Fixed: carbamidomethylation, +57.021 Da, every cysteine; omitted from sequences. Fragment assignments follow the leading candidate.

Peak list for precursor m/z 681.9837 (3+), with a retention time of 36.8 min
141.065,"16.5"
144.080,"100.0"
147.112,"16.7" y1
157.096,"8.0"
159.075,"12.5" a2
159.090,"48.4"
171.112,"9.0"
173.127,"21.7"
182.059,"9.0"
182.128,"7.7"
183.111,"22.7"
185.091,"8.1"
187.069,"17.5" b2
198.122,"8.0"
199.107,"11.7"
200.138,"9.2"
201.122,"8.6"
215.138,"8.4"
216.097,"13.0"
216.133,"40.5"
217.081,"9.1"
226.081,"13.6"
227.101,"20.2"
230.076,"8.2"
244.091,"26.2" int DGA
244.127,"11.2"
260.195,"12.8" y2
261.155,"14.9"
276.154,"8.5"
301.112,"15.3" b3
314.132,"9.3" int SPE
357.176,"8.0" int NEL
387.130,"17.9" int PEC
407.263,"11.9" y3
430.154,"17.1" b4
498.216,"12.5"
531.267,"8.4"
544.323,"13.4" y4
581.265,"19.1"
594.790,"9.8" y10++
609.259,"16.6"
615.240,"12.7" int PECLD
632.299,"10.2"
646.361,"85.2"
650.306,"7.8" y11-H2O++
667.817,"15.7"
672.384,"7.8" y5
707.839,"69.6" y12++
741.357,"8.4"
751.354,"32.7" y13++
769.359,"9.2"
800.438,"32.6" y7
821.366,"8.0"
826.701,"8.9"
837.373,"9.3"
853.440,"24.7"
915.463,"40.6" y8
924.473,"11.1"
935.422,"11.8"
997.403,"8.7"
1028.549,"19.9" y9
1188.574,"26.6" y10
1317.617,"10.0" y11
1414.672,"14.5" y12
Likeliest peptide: ADNELSPECLDGAQHFLK
Posterior probability: 99%
Modifications: only the fixed ones; Share of listed intensity explained: 40%; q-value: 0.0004; Species: Homo sapiens; Observed mass: 2042.929 Da; Termini: one end was not made by the enzyme

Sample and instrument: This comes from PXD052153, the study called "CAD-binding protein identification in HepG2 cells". The analysed material came from Homo sapiens. The protease used was trypsin. Recorded with HCD fragmentation (instrument: Q Exactive).